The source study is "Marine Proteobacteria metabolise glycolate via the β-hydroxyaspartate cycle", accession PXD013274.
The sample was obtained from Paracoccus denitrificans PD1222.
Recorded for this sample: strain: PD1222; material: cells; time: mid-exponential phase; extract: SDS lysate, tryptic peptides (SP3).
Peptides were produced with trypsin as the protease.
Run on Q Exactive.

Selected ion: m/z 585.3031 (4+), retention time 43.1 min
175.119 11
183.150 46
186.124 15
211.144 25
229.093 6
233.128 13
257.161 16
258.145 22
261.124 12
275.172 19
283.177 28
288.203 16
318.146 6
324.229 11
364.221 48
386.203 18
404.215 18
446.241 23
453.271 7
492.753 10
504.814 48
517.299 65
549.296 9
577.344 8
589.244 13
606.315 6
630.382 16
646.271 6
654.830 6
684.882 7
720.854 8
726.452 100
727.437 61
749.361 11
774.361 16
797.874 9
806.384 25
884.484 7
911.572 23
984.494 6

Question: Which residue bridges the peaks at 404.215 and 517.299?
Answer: The spacing of 113.084 matches leucine or isoleucine (L/I), whose residue mass is 113.084.

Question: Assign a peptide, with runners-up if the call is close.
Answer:
* KTDEDGKPILNNDGNPILEQK | 0.99

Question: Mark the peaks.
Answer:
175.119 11 n/a
183.150 46 internal-PI-CO
186.124 15 internal-GK
211.144 25 internal-PI
229.093 6 internal-NN
233.128 13 n/a
257.161 16 y2-H2O
258.145 22 y2-NH3
261.124 12 n/a
275.172 19 y2
283.177 28 internal-GKP
288.203 16 n/a
318.146 6 n/a
324.229 11 internal-PIL
364.221 48 y6^2
386.203 18 y3-H2O
404.215 18 y3
446.241 23 n/a
453.271 7 internal-PILE
492.753 10 b9^2
504.814 48 n/a
517.299 65 y4
549.296 9 b10^2
577.344 8 n/a
589.244 13 b5
606.315 6 b11^2
630.382 16 y5
646.271 6 b6
654.830 6 b12-NH3^2
684.882 7 n/a
720.854 8 b13^2
726.452 100 n/a
727.437 61 y6
749.361 11 b14^2
774.361 16 b7
797.874 9 b15-NH3^2
806.384 25 b15^2
884.484 7 n/a
911.572 23 n/a
984.494 6 b9

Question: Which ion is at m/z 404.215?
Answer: m/z 404.215 corresponds to y3, i.e. the last 3 residues (EQK), charge 1+.

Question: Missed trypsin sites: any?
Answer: 1, on the C-terminal side of K1.

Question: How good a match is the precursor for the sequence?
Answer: Theoretical m/z = 585.3026, thus error = +0.9 ppm.

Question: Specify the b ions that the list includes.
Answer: b5, b6, b7, b9, b10, b11, b13, b14 and b15.